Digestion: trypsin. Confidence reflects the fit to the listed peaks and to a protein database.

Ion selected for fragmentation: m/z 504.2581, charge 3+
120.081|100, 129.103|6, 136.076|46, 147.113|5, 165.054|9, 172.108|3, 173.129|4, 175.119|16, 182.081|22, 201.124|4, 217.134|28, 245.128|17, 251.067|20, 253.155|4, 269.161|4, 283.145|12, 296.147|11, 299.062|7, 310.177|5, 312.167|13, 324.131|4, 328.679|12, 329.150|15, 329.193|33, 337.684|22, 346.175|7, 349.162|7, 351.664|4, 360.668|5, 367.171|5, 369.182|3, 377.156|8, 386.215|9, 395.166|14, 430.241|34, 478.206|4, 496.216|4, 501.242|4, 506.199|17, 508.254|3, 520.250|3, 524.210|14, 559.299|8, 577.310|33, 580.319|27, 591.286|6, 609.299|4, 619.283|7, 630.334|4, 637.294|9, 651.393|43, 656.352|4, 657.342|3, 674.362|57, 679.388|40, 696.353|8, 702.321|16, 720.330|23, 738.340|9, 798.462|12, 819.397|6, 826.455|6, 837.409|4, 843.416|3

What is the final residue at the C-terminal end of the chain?
Arginine [R].

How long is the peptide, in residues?
It contains 14 residues.

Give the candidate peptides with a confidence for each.
EAGHEITVPFTPGR, 0.99

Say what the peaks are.
175.119: y1+ +R
329.193: y3+ +PG
430.241: y4+ +T
577.310: y5+ +F
674.362: y6+ +P
337.684: y6++
395.166: b4+
524.210: b5+ +E
637.294: b6+ +I
738.340: b7+ +T
837.409: b8+ +V
312.167: y3-NH3+
559.299: y5-H2O+
656.352: y6-H2O+
328.679: y6-H2O++
377.156: b4-H2O+
506.199: b5-H2O+
619.283: b6-H2O+
720.330: b7-H2O+
360.668: b7-H2O++
819.397: b8-H2O+
367.171: a4+
496.216: a5+
609.299: a6+
173.129: int TV-CO
201.124: int TV
217.134: int PF-CO
245.128: int PF
324.131: int GHE
346.175: int PFT
120.081: imm(F)

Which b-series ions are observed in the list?
b4, b5, b6, b7 and b8.